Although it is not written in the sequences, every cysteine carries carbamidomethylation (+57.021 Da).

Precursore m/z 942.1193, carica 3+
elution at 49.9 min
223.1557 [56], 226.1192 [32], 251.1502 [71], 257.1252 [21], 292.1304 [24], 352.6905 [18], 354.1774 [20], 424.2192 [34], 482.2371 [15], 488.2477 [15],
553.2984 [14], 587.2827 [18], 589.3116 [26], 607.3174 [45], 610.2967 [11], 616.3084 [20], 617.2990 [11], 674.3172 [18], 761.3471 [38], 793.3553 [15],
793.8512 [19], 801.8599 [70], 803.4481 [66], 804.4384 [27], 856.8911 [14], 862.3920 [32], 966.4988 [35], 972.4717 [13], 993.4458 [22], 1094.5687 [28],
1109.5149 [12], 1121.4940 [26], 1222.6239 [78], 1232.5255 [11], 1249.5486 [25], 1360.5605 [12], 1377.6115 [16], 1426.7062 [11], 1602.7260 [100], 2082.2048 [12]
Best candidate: HIPTSAPVYQQPQQQQMTSSYGGYK
Confidence in the match: 0.99
Next best: none
Modified residues: none
Precursor mass error: +2.6 ppm
Matched intensity: 93%
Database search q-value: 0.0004
From protein: LIM and SH3 domain protein 1 (Lasp1, Q61792)
Cleavage: one end was not made by the enzyme
Annotation:
- a2, 223.1557
- QP internal, 226.1192
- b2, 251.1502
- QQ internal, 257.1252
- YQ internal, 292.1304
- b7^2+, 352.6905
- QQP internal, 354.1774
- y4, 424.2192
- QQPQ internal, 482.2371
- PVYQ internal, 488.2477
- PTSAPV internal, 553.2984
- y5, 587.2827
- b6-18, 589.3116
- b6, 607.3174
- PQQQQ internal, 610.2967
- PVYQQ internal, 616.3084
- y6, 674.3172
- y7, 761.3471
- y14-17^2+, 793.3553
- y14-17^2+ iso1, 793.8512
- y14^2+, 801.8599
- b8, 803.4481
- y15-18^2+, 856.8911
- y8, 862.3920
- b9, 966.4988
- y9, 993.4458
- b10, 1094.5687
- y19^2+, 1109.5149
- y10, 1121.4940
- b11, 1222.6239
- y11-17, 1232.5255
- y11, 1249.5486
- y12, 1377.6115
- y14, 1602.7260

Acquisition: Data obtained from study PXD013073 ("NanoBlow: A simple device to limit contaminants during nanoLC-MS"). In terms of species, the sample is from Mus musculus. Conditions of this sample: material: brain tryptic digest; dose: 100 ng peptide injected. Proteolysis was carried out with trypsin. Spectra were acquired by HCD fragmentation; the instrument was Q Exactive.